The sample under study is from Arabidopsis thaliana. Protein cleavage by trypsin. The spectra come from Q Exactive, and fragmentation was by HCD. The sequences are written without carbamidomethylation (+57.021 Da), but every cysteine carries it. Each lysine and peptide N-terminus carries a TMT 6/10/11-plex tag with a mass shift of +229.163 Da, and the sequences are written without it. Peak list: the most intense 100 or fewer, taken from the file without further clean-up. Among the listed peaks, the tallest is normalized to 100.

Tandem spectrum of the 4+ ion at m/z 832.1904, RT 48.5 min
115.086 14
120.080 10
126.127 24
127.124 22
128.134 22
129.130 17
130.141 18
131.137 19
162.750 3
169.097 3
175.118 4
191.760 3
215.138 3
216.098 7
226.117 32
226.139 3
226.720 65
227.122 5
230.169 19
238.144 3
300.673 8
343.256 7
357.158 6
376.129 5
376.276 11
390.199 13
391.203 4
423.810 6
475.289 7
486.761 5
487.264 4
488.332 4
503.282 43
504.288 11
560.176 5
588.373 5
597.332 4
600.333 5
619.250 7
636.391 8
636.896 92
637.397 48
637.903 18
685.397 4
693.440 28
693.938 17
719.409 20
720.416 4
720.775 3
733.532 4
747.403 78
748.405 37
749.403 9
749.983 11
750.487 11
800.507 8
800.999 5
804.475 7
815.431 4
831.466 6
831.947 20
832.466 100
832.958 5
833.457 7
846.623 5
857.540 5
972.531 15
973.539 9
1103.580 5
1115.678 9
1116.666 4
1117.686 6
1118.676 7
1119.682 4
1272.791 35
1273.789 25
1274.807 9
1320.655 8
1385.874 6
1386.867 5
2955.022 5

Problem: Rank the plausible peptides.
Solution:
#1 CIPFPQMFDSCNTLLPAEELKK [99%]

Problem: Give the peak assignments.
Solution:
120.080: imm F
126.127: reporter
127.124: reporter
128.134: reporter
129.130: reporter
130.141: reporter
131.137: reporter
169.097: internal PA
215.138: internal TL
216.098: internal NT
226.117: internal PQ
227.122: internal PQ isotope
230.169: tag ion
357.158: internal PQM
376.129: internal CNT
376.276: y1+
390.199: b1+
391.203: b1+ isotope
423.810: y3++
475.289: a2+
488.332: y4++
503.282: b2+
504.288: b2+ isotope
588.373: y6++
600.333: b3+
619.250: internal PQMFD
636.896: y7++
637.397: y7++ isotope
637.903: y7++ 2nd isotope
693.440: y8++
693.938: y8++ isotope
719.409: a4+
720.416: a4+ isotope
733.532: y2+
747.403: b4+
748.405: b4+ isotope
749.403: b4+ 2nd isotope
749.983: y9++
750.487: y9++ isotope
800.507: y10++
800.999: y10++ isotope
846.623: y3+
857.540: y11++
1272.791: y7+
1273.789: y7+ isotope
1274.807: y7+ 2nd isotope
1385.874: y8+
1386.867: y8+ isotope